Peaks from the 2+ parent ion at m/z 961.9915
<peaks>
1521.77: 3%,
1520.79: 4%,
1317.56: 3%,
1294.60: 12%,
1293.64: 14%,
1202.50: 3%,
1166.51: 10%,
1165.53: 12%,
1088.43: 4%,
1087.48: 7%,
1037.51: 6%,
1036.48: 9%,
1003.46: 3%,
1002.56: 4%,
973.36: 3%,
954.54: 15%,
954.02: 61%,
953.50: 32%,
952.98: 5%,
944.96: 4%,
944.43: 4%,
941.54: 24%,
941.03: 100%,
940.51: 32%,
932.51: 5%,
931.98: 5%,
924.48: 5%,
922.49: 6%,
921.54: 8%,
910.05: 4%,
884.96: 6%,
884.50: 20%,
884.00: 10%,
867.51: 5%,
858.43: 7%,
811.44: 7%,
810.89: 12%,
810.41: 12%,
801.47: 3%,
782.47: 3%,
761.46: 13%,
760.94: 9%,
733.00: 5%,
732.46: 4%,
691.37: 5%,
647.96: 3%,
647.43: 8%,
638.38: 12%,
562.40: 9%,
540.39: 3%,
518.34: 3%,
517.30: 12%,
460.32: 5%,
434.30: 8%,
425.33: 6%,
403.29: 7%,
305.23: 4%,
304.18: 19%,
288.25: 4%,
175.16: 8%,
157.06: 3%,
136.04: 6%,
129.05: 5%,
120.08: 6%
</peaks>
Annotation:
mz,ion
175.16,y1
288.25,y2
425.33,y3
562.40,y4
691.37,y5
921.54,y7
1036.48,y8
1165.53,y9
1293.64,y10
647.43,y10++
732.46,y12++
1520.79,y13
760.94,y13++
810.41,y14++
884.00,y15++
304.18,b2
403.29,b3
460.32,b4
517.30,b5
1002.56,b9
638.38,y10-H2O++
801.47,y14-H2O++
129.05,a1
952.98,parent-H2O++
120.08,imm F
518.34,b5 isotope
922.49,y7 isotope
1003.46,b9 isotope
1037.51,y8 isotope
1166.51,y9 isotope
1294.60,y10 isotope
1521.77,y13 isotope
Top hit: (carb)-IFVGGIKEDTEEHHLR (45%); (carb)-LFVGGIKEDTEEHHLR (45%)
The sequence fits with Ile and with Leu.
Precursor neutral mass: 1921.968 Da

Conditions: Species of origin: Homo sapiens. The protein sample was treated with trypsin for digestion. The spectra come from Orbitrap Fusion Lumos, and fragmentation was by HCD. Fragment tolerance: 0.5 m/z.